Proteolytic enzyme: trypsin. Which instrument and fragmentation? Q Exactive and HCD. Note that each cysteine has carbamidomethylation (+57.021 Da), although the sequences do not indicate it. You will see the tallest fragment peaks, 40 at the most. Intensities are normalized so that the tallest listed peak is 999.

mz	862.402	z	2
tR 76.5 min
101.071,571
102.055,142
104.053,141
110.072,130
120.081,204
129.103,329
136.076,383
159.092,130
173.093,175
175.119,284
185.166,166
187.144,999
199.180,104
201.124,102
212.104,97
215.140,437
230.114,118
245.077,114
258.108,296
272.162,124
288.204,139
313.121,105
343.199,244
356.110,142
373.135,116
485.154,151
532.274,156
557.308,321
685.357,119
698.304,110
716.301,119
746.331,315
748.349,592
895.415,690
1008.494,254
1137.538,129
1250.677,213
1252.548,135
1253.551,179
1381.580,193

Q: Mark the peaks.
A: 101.071 is imm Q | 102.055 is imm E | 120.081 is imm F | 175.119 is y1 | 187.144 is a2 | 215.140 is b2 | 230.114 is internal QE-CO | 245.077 is internal ED | 258.108 is internal QE | 288.204 is y2 | 343.199 is b3 | 373.135 is internal QED | 532.274 is y4 | 698.304 is b6-H2O | 746.331 is y12-H2O²⁺ | 748.349 is y6 | 895.415 is y7 | 1008.494 is y8 | 1137.538 is y9

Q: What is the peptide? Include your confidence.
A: TIQEDELFSEDELR
Certainty: 99%

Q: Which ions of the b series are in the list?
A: b2 and b3.

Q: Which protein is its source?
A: Uncharacterized protein (AXG93_2841s1000, A0A176WR28), residues 631 to 644.

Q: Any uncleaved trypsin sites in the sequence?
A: Count: 0.